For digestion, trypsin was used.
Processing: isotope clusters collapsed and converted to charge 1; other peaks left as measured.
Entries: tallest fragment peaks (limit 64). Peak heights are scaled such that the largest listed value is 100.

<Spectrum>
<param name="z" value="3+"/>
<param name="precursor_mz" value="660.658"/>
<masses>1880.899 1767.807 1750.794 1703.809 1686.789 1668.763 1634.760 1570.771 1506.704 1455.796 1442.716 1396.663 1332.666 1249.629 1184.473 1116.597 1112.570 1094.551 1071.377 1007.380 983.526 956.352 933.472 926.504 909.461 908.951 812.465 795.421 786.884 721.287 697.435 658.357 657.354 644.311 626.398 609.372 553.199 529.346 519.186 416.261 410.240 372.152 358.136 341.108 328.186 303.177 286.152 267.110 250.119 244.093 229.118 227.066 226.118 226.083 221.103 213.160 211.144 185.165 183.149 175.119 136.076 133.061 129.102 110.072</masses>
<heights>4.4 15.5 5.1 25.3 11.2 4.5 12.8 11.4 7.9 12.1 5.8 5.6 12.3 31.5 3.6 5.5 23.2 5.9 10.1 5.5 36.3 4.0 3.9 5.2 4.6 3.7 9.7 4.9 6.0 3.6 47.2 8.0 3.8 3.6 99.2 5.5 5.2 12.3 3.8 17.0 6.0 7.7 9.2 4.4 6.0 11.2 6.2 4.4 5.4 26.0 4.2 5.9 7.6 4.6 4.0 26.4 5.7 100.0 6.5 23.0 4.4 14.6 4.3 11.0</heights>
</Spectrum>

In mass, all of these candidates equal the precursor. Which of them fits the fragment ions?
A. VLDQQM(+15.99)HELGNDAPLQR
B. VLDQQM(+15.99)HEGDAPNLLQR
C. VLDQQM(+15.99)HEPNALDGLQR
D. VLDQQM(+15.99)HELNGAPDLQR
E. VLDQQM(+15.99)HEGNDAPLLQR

It's E: VLDQQM(+15.99)HEGNDAPLLQR. b and y ions matched in the spectrum: 11 for A, 13 for B, 11 for C, 11 for D and 16 for E.

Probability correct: 99%
Ion assignments: y1 (175.119); y2 (303.177); y3 (416.261); y4 (529.346); y5 (626.398); y6 (697.435); y7 (812.465); y8 (926.504); y9 (983.526); y10 (1112.570); y11 (1249.629); y12 (1396.663); y15 (1767.807); y16 (1880.899); b2 (213.160); b3 (328.186); y2-NH3 (286.152); y5-NH3 (609.372); y10-H2O (1094.551); y12-CH4SO (1332.666); y13-H2O (1506.704); y14-H2O (1634.760); y15-CH4SO (1703.809); y15-NH3 (1750.794); a2 (185.165); PL-CO internal (183.149); PL internal (211.144); LD internal (229.118); DQ internal (244.093); HE internal (267.110); GNDA internal (358.136); DQQ internal (372.152); DQQM(+15.99) internal (519.186); H immonium (110.072)